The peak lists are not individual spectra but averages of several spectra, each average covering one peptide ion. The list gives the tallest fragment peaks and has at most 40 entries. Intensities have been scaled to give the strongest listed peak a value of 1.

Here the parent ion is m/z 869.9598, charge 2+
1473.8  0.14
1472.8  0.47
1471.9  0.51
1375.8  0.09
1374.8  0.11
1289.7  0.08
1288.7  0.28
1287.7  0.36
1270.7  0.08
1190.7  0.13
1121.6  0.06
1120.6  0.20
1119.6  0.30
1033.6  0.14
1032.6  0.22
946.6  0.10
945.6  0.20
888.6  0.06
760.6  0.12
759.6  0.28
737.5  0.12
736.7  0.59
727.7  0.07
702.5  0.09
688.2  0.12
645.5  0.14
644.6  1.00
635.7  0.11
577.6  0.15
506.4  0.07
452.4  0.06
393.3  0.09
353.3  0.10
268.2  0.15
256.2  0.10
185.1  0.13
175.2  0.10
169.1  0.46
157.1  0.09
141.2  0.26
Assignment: APVPSPASSGEGPVLAFR (confidence 0.99)
Monoisotopic mass: 1737.9050 Da
Share of listed intensity explained: 86%
Backbone bonds with an ion: 14 of 17
Residues the ladder does not order: A1-P2, P13-V14, A16-F17
Peak annotations:
y1: 175.2
y3: 393.3
y4: 506.4
y6: 702.5
y7: 759.6
y8: 888.6
y9: 945.6
y10: 1032.6
y11: 1119.6
y12: 1190.7
y13: 1287.7
y13++: 644.6
y14: 1374.8
y14++: 688.2
y15: 1471.9
y15++: 736.7
b2: 169.1
b3: 268.2
b5: 452.4
y1-H2O: 157.1
y13-NH3: 1270.7
y15-H2O++: 727.7
a2: 141.2
y7 isotope: 760.6
y9 isotope: 946.6
y10 isotope: 1033.6
y11 isotope: 1120.6
y13 isotope: 1288.7
y14 isotope: 1375.8
y15 isotope: 1472.8

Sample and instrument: Derived from Zea mays. The data were collected using HCD fragmentation. Fragments were measured at unit resolution, so match them within 0.5 m/z.